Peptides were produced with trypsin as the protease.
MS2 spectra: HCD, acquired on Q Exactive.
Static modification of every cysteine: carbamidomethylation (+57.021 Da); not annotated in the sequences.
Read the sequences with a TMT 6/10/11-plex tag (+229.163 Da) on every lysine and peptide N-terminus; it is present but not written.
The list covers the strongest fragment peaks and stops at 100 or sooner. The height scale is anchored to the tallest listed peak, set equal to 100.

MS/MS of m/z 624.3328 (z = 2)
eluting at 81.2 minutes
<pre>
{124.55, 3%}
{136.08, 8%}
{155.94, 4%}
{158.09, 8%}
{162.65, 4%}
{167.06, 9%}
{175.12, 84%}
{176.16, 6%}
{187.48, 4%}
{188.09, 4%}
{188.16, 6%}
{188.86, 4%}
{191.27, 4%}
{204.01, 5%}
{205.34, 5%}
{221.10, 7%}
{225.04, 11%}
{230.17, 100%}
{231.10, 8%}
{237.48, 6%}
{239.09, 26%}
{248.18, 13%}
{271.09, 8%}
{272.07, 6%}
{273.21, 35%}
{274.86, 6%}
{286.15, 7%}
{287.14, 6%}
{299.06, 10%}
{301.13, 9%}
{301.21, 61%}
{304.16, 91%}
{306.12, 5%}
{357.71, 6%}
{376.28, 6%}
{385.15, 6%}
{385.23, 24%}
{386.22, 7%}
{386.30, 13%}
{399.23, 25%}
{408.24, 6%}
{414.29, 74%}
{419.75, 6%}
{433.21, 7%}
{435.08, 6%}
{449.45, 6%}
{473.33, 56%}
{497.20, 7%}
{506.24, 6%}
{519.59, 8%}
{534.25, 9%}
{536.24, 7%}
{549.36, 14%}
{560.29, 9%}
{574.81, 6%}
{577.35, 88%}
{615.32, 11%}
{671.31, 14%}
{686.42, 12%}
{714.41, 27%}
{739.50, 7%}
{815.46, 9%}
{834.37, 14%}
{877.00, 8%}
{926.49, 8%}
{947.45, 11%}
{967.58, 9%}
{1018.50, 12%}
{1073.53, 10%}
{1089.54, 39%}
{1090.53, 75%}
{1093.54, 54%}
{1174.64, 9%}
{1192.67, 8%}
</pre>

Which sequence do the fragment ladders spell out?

Precursor m/z 624.3328 at 2+ works out to 1246.651 Da neutral mass.

y ions read from the C-terminal end; the starting point is water plus a proton (19.018):
y1 175.12: +156.10 = R
y2 304.16: +129.04 = E
y3 433.21: +129.05 = E
y4 534.25: +101.04 = T
y5 671.31: +137.06 = H
y6 834.37: +163.06 = Y
y7 947.45: +113.08 = L/I
The last y ion falls 300.21 short of MH+, which corresponds to A with the terminal +229.16

In the b series, reading runs from the N-terminus and begins at a proton (1.007):
b1 301.21: +300.20 = A with the terminal +229.16
b2 414.29: +113.08 = L/I
b3 577.35: +163.06 = Y
b4 714.41: +137.06 = H
b5 815.46: +101.05 = T
Difference between MH+ less water and the last b ion: 414.19 = a gap (residues unknown)

The sequence assigned to this spectrum is ALYHTEER, and its computed mass is 1246.651 Da. These steps cannot tell L from I.

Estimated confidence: secure, 99%
Matched peaks: imm. Y = 136.08 | y1-NH3 = 158.09 | y1 = 175.12 | intact tag = 230.17 | int TE = 231.10 | a1 = 273.21 | y2-H2O = 286.15 | y2-NH3 = 287.14 | int YH = 301.13 | b1 = 301.21 | y2 = 304.16 | b4²⁺ = 357.71 | a2 = 386.30 | b5-H2O²⁺ = 399.23 | b5²⁺ = 408.24 | b2 = 414.29 | y3 = 433.21 | int HTEE = 497.20 | y4 = 534.25 | a3 = 549.36 | b3 = 577.35 | precursor-H2O²⁺ = 615.32 | y5 = 671.31 | a4 = 686.42 | b4 = 714.41 | b5 = 815.46 | y6 = 834.37 | b6-H2O = 926.49 | y7 = 947.45